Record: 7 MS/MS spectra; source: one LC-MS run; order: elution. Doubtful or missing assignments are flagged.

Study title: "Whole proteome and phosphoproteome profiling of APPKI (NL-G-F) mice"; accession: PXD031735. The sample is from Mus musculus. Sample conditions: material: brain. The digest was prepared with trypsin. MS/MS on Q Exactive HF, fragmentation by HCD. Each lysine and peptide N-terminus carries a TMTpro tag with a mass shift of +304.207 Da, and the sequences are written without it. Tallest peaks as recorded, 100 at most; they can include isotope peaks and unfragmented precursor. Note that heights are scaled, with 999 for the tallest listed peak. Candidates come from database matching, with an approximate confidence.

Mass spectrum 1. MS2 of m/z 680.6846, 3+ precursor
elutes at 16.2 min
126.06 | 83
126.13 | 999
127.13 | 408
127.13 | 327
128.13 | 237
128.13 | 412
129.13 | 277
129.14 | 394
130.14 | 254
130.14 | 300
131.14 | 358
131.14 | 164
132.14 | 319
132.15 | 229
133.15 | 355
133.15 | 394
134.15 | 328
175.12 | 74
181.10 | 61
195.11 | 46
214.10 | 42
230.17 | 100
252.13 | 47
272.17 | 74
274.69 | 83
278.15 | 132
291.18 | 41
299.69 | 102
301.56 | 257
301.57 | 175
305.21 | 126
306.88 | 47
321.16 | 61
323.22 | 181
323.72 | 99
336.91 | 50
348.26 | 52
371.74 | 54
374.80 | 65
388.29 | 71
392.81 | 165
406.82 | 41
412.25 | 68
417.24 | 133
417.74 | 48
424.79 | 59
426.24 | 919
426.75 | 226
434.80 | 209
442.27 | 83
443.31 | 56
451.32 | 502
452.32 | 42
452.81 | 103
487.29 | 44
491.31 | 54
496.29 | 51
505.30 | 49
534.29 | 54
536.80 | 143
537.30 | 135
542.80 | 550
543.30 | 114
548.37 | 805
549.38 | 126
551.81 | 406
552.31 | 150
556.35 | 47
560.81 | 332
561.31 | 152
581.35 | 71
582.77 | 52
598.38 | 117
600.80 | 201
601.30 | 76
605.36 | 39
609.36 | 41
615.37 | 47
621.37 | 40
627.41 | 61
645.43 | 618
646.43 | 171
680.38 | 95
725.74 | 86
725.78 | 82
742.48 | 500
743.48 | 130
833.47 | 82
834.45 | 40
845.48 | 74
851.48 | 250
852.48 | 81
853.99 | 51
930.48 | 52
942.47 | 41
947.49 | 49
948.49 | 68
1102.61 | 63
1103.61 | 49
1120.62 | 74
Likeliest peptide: HRPSS[+79.9663]PAT[+79.9663]PPPK
Posterior probability: 0.90
Competing matches: HRPS[+79.9663]SPAT[+79.9663]PPPK (prob. 0.05)
Too few site-determining ions to place the modification firmly.
Precursor mass error: +3.3 ppm
Matched peaks for the first candidate:
126.13: tag reporter
127.13: tag reporter
127.13: tag reporter
128.13: tag reporter
128.13: tag reporter
129.13: tag reporter
129.14: tag reporter
130.14: tag reporter
130.14: tag reporter
131.14: tag reporter
131.14: tag reporter
132.14: tag reporter
132.15: tag reporter
133.15: tag reporter
133.15: tag reporter
134.15: tag reporter
195.11: internal-PP
274.69: y2++
291.18: b2-NH3++
299.69: b2++
305.21: cleaved tag
323.22: y3++
323.72: y3++ iso1
371.74: y4++
426.24: b5-H3PO4++
426.75: b5-H3PO4++ iso1
442.27: b1+
451.32: y1+
452.32: y1+ iso1
548.37: y2+
549.38: y2+ iso1
581.35: b2-NH3+
598.38: b2+
600.80: b8-H3PO4++
601.30: b8-H3PO4++ iso1
627.41: y3-H2O+
645.43: y3+
646.43: y3+ iso1
742.48: y4+
743.48: y4+ iso1
851.48: b5-H3PO4+
852.48: b5-H3PO4+ iso1

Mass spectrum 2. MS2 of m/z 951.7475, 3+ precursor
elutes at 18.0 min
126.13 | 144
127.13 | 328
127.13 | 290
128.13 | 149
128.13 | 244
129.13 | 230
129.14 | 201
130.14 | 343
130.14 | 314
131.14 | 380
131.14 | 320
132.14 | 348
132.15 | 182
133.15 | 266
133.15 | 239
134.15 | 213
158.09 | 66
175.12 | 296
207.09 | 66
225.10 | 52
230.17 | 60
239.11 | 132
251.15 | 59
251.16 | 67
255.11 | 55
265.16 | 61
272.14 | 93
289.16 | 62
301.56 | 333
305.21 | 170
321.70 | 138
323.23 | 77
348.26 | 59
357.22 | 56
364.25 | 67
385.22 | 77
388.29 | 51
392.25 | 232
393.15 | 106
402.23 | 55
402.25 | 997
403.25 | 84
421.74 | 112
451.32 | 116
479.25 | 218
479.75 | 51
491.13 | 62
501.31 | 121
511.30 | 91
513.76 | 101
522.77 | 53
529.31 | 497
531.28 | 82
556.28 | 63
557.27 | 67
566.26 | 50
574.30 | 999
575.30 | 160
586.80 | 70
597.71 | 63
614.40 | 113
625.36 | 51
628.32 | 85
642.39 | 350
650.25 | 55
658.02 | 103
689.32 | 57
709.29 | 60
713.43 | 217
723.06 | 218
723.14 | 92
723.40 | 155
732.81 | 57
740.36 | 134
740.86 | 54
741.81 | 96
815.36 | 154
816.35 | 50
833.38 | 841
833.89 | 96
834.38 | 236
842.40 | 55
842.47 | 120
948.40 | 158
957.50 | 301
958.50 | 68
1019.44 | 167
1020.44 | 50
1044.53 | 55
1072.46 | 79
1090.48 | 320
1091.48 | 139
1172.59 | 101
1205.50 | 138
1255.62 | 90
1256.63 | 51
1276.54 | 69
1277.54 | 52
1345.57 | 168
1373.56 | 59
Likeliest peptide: SHLAEDSQTHS[+79.9663]ADAADGSDGDLNR
Posterior probability: 0.98
Competing matches: none
Precursor mass error: +1.3 ppm
Matched peaks:
126.13: tag reporter
127.13: tag reporter
127.13: tag reporter
128.13: tag reporter
128.13: tag reporter
129.13: tag reporter
129.14: tag reporter
130.14: tag reporter
130.14: tag reporter
131.14: tag reporter
131.14: tag reporter
132.14: tag reporter
132.15: tag reporter
133.15: tag reporter
133.15: tag reporter
134.15: tag reporter
158.09: y1-NH3+
175.12: y1+
239.11: internal-TH
251.15: internal-HL
265.16: b2++
272.14: y2-NH3+
289.16: y2+
305.21: cleaved tag
321.70: b3++
357.22: b4++
364.25: a1+
385.22: y3-NH3+
392.25: b1+
402.25: y3+
403.25: y3+ iso1
421.74: b5++
479.25: b6++
479.75: b6++ iso1
491.13: internal-HS[+79.9663]AD
501.31: a2+
511.30: b2-H2O+
513.76: b7-H2O++
522.77: b7++
529.31: b2+
556.28: y5-H2O+
557.27: y5-NH3+
574.30: y5+
575.30: y5+ iso1
586.80: b8++
614.40: a3+
628.32: b9-H2O++
642.39: b3+
689.32: y6+
713.43: b4+
740.36: b11-H3PO4++
740.86: b11-H3PO4++ iso1
741.81: y15-H3PO4++
815.36: y8-H2O+
816.35: y8-NH3+
833.38: y8+
834.38: y8+ iso1
842.47: b5+
948.40: y9+
957.50: b6+
958.50: b6+ iso1
1019.44: y10+
1020.44: y10+ iso1
1044.53: b7+
1072.46: y11-H2O+
1090.48: y11+
1091.48: y11+ iso1
1172.59: b8+
1205.50: y12+
1255.62: b9-H2O+
1256.63: b9-H2O+ iso1
1276.54: y13+
1277.54: y13+ iso1
1345.57: y14-H3PO4+

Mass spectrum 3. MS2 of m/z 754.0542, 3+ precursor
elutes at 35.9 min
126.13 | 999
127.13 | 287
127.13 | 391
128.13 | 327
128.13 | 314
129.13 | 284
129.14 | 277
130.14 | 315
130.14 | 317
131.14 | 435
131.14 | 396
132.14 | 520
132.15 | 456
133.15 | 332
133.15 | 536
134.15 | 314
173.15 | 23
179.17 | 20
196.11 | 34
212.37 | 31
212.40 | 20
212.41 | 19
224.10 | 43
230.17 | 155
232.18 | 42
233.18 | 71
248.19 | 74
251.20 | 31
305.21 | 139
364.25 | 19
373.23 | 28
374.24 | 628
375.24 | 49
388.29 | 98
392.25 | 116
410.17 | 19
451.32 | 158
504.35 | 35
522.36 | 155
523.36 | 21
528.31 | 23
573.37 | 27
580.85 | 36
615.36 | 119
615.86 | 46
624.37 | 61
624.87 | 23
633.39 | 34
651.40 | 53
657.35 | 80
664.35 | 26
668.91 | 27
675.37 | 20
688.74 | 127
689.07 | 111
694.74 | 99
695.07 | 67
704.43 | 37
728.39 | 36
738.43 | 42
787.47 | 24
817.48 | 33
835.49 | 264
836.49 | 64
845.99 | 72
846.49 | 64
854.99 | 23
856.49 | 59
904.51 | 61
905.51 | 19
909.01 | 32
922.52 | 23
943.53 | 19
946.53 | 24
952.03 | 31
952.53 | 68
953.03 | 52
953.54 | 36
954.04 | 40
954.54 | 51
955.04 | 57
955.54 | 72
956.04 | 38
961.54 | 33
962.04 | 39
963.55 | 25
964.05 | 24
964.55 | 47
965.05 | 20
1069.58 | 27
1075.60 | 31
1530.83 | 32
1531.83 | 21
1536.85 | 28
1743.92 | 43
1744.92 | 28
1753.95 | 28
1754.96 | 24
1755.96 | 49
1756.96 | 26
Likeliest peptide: S[+79.9663]PGEAKS[+79.9663]PSEAK
Posterior probability: 0.99
Competing matches: none
Precursor mass error: +1.6 ppm
Matched peaks:
126.13: tag reporter
127.13: tag reporter
127.13: tag reporter
128.13: tag reporter
128.13: tag reporter
129.13: tag reporter
129.14: tag reporter
130.14: tag reporter
130.14: tag reporter
131.14: tag reporter
131.14: tag reporter
132.14: tag reporter
132.15: tag reporter
133.15: tag reporter
133.15: tag reporter
134.15: tag reporter
305.21: cleaved tag
451.32: y1+
504.35: y2-H2O+
522.36: y2+
523.36: y2+ iso1
528.31: b3-H3PO4+
580.85: b6-H3PO4++
633.39: y3-H2O+
651.40: y3+
657.35: b4-H3PO4+
664.35: b7-H3PO4++
668.91: y7-H3PO4++
704.43: y8-H3PO4++
728.39: b5-H3PO4+
738.43: y4+
787.47: internal-PGEAK
817.48: y5-H2O+
835.49: y5+
836.49: y5+ iso1
845.99: y11-H3PO4++
846.49: y11-H3PO4++ iso1
904.51: y6-H3PO4+
905.51: y6-H3PO4+ iso1

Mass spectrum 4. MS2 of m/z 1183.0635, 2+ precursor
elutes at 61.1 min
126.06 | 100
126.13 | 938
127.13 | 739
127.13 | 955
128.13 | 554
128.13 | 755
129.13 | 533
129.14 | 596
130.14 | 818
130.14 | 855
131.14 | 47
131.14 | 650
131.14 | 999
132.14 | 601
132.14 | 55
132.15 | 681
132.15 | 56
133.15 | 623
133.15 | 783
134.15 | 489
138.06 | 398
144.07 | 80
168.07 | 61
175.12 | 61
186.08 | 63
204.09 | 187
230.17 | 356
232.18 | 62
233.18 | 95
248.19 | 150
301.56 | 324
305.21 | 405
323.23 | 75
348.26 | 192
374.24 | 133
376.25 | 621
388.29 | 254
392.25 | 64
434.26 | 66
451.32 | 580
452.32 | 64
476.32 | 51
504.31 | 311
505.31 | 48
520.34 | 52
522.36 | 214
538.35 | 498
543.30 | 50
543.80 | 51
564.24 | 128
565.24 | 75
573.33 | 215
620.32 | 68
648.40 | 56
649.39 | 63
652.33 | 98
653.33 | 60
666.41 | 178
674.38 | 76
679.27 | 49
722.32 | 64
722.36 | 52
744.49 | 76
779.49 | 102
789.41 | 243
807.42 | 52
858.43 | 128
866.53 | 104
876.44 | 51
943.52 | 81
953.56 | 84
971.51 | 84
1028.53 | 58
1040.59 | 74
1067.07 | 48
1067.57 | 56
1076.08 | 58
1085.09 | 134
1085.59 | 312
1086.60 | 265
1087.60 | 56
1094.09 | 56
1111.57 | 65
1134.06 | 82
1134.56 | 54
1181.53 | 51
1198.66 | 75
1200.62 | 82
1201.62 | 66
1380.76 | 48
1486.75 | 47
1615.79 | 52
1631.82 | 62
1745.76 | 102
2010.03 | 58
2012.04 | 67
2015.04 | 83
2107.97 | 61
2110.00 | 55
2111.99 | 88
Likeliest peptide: AQSTDS[+79.9663]LGT[+79.9663]SSSLQSK
Posterior probability: 0.30
Competing matches: AQST[+79.9663]DS[+79.9663]LGTSSSLQSK (prob. 0.20); AQST[+79.9663]DSLGT[+79.9663]SSSLQSK (prob. 0.15); AQS[+79.9663]TDS[+79.9663]LGTSSSLQSK (prob. 0.15)
Too few site-determining ions to place the modification firmly.
Matched peaks for the first candidate:
126.13: tag reporter
127.13: tag reporter
127.13: tag reporter
128.13: tag reporter
128.13: tag reporter
129.13: tag reporter
129.14: tag reporter
130.14: tag reporter
130.14: tag reporter
131.14: tag reporter
131.14: tag reporter
131.14: tag reporter
132.14: tag reporter
132.14: tag reporter
132.15: tag reporter
132.15: tag reporter
133.15: tag reporter
133.15: tag reporter
134.15: tag reporter
305.21: cleaved tag
348.26: a1+
376.25: b1+
451.32: y1+
452.32: y1+ iso1
476.32: a2+
504.31: b2+
505.31: b2+ iso1
520.34: y2-H2O+
538.35: y2+
573.33: b3-H2O+
648.40: y3-H2O+
649.39: y3-NH3+
666.41: y3+
674.38: b4-H2O+
779.49: y4+
789.41: b5-H2O+
807.42: b5+
866.53: y5+
876.44: b6-H3PO4+
953.56: y6+
1040.59: y7+

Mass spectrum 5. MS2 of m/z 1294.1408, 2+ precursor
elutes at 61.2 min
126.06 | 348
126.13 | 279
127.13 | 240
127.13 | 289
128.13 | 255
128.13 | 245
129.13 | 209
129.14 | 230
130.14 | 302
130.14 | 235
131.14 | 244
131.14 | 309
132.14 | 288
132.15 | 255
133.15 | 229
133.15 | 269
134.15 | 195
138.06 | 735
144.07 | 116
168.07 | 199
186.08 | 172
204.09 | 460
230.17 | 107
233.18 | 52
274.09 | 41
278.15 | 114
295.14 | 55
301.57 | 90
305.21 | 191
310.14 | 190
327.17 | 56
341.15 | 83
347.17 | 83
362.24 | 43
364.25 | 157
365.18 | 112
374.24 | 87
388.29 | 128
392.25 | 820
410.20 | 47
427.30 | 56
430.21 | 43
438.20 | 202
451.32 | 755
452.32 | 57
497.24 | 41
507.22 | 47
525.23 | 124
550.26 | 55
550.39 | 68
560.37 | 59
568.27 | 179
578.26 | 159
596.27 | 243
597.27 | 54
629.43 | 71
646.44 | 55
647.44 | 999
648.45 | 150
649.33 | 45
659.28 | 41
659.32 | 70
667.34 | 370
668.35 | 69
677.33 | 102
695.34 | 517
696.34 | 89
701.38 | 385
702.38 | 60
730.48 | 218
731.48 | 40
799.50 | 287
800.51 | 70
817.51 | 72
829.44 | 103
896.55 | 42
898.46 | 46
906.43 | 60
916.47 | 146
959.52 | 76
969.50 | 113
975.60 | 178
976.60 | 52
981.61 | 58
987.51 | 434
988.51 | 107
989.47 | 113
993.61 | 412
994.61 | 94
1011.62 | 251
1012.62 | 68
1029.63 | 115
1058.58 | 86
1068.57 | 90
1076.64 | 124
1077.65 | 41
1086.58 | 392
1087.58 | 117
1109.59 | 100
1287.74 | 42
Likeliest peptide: SPPDQSAVPNT[+79.9663]PPST[+79.9663]PVK
Posterior probability: 0.98
Competing matches: none
Precursor mass error: +1.6 ppm
Matched peaks:
126.13: tag reporter
127.13: tag reporter
127.13: tag reporter
128.13: tag reporter
128.13: tag reporter
129.13: tag reporter
129.14: tag reporter
130.14: tag reporter
130.14: tag reporter
131.14: tag reporter
131.14: tag reporter
132.14: tag reporter
132.15: tag reporter
133.15: tag reporter
133.15: tag reporter
134.15: tag reporter
305.21: cleaved tag
310.14: internal-PPD
341.15: internal-PDQ
364.25: a1+
392.25: b1+
438.20: internal-PPDQ
451.32: y1+
452.32: y1+ iso1
525.23: internal-PPDQS
550.39: y2+
596.27: internal-PPDQSA
597.27: internal-PPDQSA iso1
629.43: y3-H2O+
647.44: y3+
648.45: y3+ iso1
659.28: internal-PPST[+79.9663]PV
701.38: b4+
702.38: b4+ iso1
730.48: y4-H3PO4+
731.48: y4-H3PO4+ iso1
817.51: y5-H3PO4+
829.44: b5+
898.46: b6-H2O+
916.47: b6+
959.52: a7+
969.50: b7-H2O+
987.51: b7+
988.51: b7+ iso1
1011.62: y7-H3PO4+
1012.62: y7-H3PO4+ iso1
1058.58: a8+
1068.57: b8-H2O+
1086.58: b8+
1087.58: b8+ iso1
1109.59: y7+

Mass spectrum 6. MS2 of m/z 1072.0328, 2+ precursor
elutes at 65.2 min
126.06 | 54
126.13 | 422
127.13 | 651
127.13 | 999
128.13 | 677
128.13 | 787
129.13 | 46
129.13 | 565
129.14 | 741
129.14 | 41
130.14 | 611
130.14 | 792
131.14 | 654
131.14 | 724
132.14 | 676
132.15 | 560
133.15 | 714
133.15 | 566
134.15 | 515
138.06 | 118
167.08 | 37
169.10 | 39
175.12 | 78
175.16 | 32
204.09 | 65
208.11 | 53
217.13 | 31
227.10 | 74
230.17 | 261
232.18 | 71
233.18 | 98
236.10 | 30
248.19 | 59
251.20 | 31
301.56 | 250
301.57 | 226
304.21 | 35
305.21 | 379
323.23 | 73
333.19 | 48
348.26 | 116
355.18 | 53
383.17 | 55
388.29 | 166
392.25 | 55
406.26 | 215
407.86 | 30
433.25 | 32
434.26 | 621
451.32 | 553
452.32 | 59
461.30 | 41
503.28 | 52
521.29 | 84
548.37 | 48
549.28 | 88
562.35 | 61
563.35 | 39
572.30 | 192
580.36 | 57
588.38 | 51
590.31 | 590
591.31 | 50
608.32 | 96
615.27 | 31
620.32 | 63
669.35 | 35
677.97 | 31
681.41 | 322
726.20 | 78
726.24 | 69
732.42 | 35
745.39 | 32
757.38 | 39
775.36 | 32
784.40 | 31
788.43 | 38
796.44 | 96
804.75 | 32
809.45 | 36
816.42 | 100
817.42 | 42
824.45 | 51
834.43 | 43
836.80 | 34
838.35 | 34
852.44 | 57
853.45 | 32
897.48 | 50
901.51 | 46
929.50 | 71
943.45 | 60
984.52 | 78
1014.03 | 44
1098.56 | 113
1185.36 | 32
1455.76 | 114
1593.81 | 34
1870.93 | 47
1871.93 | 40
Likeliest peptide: ESS[+79.9663]PFINSTDTEK
Posterior probability: 0.99
Competing matches: none
Precursor mass error: +6.1 ppm
Matched peaks:
126.13: tag reporter
127.13: tag reporter
127.13: tag reporter
128.13: tag reporter
128.13: tag reporter
129.13: tag reporter
129.13: tag reporter
129.14: tag reporter
129.14: tag reporter
130.14: tag reporter
130.14: tag reporter
131.14: tag reporter
131.14: tag reporter
132.14: tag reporter
132.15: tag reporter
133.15: tag reporter
133.15: tag reporter
134.15: tag reporter
305.21: cleaved tag
406.26: a1+
434.26: b1+
451.32: y1+
452.32: y1+ iso1
503.28: b2-H2O+
521.29: b2+
562.35: y2-H2O+
563.35: y2-H2O+ iso1
580.36: y2+
590.31: b3-H3PO4+
591.31: b3-H3PO4+ iso1
681.41: y3+
796.44: y4+
834.43: b5-H3PO4+
897.48: y5+
984.52: y6+
1098.56: y7+
1455.76: y10+

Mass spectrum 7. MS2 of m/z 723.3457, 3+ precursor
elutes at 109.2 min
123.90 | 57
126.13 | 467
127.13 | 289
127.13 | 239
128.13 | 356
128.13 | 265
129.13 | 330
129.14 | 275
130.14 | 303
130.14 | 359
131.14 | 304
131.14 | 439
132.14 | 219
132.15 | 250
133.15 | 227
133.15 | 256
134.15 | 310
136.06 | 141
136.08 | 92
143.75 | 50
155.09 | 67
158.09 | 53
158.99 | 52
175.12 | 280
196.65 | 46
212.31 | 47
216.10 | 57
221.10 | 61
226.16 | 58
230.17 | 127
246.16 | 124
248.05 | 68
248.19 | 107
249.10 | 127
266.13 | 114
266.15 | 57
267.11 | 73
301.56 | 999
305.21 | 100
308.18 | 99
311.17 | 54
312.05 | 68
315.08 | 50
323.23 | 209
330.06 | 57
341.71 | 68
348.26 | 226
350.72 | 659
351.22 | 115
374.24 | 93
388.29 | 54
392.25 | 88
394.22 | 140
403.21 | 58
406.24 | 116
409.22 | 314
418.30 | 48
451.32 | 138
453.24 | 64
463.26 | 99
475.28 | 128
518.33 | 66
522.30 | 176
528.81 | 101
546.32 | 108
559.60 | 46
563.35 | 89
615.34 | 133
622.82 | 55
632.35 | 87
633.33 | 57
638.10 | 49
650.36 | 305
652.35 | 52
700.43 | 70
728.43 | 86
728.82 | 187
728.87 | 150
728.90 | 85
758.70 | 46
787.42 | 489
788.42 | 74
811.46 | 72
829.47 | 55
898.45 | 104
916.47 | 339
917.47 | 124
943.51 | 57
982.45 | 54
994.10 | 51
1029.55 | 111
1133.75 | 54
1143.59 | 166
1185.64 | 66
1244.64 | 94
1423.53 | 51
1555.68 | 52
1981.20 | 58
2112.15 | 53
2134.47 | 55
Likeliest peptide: ST[+79.9663]AS[+79.9663]LTNLEHQIYAR
Posterior probability: 0.90
Competing matches: S[+79.9663]TAS[+79.9663]LTNLEHQIYAR (prob. 0.05)
Too few site-determining ions to place the modification firmly.
Precursor mass error: +5.4 ppm
Matched peaks for the first candidate:
126.13: tag reporter
127.13: tag reporter
127.13: tag reporter
128.13: tag reporter
128.13: tag reporter
129.13: tag reporter
129.14: tag reporter
130.14: tag reporter
130.14: tag reporter
131.14: tag reporter
131.14: tag reporter
132.14: tag reporter
132.15: tag reporter
133.15: tag reporter
133.15: tag reporter
134.15: tag reporter
136.08: imm Y
158.09: y1-NH3+
175.12: y1+
246.16: y2+
305.21: cleaved tag
392.25: b1+
394.22: y6++
409.22: y3+
475.28: b2-H3PO4+
522.30: y4+
546.32: b3-H3PO4+
622.82: y10++
633.33: y5-NH3+
650.36: y5+
787.42: y6+
788.42: y6+ iso1
898.45: y7-H2O+
916.47: y7+
917.47: y7+ iso1
1029.55: y8+
1143.59: y9+
1244.64: y10+